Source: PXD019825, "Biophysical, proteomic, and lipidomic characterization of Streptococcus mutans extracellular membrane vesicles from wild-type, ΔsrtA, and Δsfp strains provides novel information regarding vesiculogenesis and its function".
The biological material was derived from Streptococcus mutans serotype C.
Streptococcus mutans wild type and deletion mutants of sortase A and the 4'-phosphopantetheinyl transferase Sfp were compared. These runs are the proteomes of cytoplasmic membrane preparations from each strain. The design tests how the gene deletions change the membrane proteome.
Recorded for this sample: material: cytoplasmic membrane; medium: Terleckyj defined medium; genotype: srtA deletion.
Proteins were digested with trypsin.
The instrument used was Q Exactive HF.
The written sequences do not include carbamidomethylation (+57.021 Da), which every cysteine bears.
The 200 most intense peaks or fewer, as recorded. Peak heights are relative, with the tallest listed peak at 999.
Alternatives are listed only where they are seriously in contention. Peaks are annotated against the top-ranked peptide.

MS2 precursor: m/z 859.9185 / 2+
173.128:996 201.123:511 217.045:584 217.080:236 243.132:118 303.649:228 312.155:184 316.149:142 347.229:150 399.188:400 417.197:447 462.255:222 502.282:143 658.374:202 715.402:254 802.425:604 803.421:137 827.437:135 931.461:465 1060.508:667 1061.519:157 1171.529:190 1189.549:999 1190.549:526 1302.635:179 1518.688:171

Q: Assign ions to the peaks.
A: a2 = 173.128 | b2 = 201.123 | int(DT) = 217.080 | int(LE) = 243.132 | int(PVD) = 312.155 | b3 = 316.149 | y3 = 347.229 | b4-H2O = 399.188 | b4 = 417.197 | y4 = 462.255 | y6 = 658.374 | y7 = 715.402 | y8 = 802.425 | y8 isotope = 803.421 | y9 = 931.461 | y10 = 1060.508 | y10 isotope = 1061.519 | y11-H2O = 1171.529 | y11 = 1189.549 | y11 isotope = 1190.549 | y12 = 1302.635 | y14 = 1518.688

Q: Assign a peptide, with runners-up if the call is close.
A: SIDTLEEESGPVDSLK
Certainty: almost certain, 99%
Runners-up: n/a

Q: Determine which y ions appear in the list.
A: y3, y4, y6, y7, y8, y9, y10, y11, y12 and y14.

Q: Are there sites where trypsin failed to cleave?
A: No site was missed.